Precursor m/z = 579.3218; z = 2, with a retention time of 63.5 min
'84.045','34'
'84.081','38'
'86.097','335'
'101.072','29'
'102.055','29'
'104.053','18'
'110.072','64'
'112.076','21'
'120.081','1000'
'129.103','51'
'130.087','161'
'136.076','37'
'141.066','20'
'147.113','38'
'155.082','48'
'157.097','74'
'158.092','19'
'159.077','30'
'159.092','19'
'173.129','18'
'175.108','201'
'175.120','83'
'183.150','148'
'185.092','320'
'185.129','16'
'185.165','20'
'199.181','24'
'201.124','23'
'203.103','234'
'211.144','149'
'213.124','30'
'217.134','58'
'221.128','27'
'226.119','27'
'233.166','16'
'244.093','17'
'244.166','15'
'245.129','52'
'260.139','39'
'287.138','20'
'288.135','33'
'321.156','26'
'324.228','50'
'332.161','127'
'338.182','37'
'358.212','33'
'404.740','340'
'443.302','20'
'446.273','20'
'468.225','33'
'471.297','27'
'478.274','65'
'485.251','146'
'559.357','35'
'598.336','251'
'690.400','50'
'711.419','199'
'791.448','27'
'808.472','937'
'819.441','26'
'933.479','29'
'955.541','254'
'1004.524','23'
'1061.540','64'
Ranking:
  TTFPLIFYR - high
Modified residues: none | Molecular formula: C58H84N12O13 | Calculated mass: 1156.6281 Da | Intensity explained: 80% | Protein: 5-dehydro-2-deoxygluconokinase (iolC, A0A6L9JDN1) | Position in protein: 104-112 | Species: Photorhabdus laumondii | Precursor neutral mass: 1156.629 Da | Residues the ladder does not order: none
Fragment assignments:
'84.045','34' ?
'84.081','38' ?
'86.097','335' immonium L/I
'101.072','29' ?
'102.055','29' ?
'104.053','18' ?
'110.072','64' ?
'112.076','21' ?
'120.081','1000' immonium F
'129.103','51' ?
'130.087','161' ?
'136.076','37' immonium Y
'141.066','20' ?
'147.113','38' ?
'155.082','48' ?
'157.097','74' ?
'158.092','19' y1-NH3
'159.077','30' ?
'159.092','19' ?
'173.129','18' ?
'175.108','201' a2
'175.120','83' y1
'183.150','148' internal PL-CO
'185.092','320' b2-H2O
'185.129','16' ?
'185.165','20' ?
'199.181','24' ?
'201.124','23' ?
'203.103','234' b2
'211.144','149' internal PL
'213.124','30' ?
'217.134','58' internal FP-CO
'221.128','27' ?
'226.119','27' ?
'233.166','16' ?
'244.093','17' ?
'244.166','15' ?
'245.129','52' internal FP
'260.139','39' ?
'287.138','20' ?
'288.135','33' ?
'321.156','26' y2-NH3
'324.228','50' internal PLI
'332.161','127' b3-H2O
'338.182','37' y2
'358.212','33' internal FPL
'404.740','340' y6^2
'443.302','20' ?
'446.273','20' ?
'468.225','33' y3-NH3
'471.297','27' internal FPLI
'478.274','65' y7^2
'485.251','146' y3
'559.357','35' ?
'598.336','251' y4
'690.400','50' ?
'711.419','199' y5
'791.448','27' y6-NH3
'808.472','937' y6
'819.441','26' ?
'933.479','29' ?
'955.541','254' y7
'1004.524','23' ?
'1061.540','64' ?

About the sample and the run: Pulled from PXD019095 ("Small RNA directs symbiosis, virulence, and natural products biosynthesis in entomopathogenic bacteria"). Origin (species): Photorhabdus laumondii. The digest was prepared with trypsin. Mass spectrometer used: Q Exactive.